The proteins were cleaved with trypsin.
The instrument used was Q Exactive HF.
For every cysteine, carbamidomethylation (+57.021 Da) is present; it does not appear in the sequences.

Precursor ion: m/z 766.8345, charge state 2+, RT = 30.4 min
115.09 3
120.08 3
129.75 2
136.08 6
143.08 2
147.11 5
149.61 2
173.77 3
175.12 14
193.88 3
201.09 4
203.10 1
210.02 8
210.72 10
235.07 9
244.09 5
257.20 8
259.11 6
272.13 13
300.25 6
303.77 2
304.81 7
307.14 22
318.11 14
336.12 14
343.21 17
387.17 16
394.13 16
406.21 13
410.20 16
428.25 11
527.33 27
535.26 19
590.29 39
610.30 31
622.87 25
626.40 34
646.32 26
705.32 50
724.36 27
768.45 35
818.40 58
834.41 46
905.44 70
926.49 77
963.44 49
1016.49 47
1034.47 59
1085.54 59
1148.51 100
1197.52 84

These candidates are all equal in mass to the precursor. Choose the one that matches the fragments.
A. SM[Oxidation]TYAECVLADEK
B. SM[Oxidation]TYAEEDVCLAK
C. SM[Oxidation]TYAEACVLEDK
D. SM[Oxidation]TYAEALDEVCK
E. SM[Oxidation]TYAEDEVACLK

Chosen: D (SM[Oxidation]TYAEALDEVCK).

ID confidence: 0.99
Labelled peaks: 136.08 (immonium Y), 147.11 (y(1)), 235.07 (b(2)), 307.14 (y(2)), 318.11 (b(3)-H2O), 336.12 (b(3)), 406.21 (y(3)), 535.26 (y(4)), 834.41 (y(7)), 963.44 (y(8)), 1016.49 (y(9)-H2O), 1034.47 (y(9))